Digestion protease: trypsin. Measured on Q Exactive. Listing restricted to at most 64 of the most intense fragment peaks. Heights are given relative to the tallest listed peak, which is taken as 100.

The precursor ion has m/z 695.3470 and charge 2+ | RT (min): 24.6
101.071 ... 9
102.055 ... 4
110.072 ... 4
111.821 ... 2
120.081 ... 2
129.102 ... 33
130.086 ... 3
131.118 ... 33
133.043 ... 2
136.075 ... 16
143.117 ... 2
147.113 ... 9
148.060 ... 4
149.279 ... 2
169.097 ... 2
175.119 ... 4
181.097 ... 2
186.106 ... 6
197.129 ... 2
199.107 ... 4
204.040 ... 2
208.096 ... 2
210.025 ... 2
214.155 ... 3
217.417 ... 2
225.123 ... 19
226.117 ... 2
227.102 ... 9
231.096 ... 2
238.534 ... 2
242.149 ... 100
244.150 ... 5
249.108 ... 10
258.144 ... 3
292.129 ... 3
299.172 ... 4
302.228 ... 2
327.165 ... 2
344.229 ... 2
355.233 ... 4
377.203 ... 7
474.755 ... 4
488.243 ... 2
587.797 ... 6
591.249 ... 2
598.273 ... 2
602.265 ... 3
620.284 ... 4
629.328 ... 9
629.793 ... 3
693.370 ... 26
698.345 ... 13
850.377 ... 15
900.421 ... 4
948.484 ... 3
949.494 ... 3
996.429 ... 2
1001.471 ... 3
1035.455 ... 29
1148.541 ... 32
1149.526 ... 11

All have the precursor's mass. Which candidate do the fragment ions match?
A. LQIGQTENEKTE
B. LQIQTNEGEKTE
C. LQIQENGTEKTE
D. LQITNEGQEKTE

A (LQIGQTENEKTE).

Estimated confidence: 0.99
Peak identities: 101.071: imm Q, 102.055: imm E, 148.060: y1, 214.155: a2, 225.123: b2-NH3, 231.096: y2-H2O, 242.149: b2, 249.108: y2, 258.144: internal EK, 299.172: internal QIG, 355.233: b3, 377.203: y3, 620.284: y5, 629.793: y11-H2O^2, 850.377: y7, 1035.455: y9, 1148.541: y10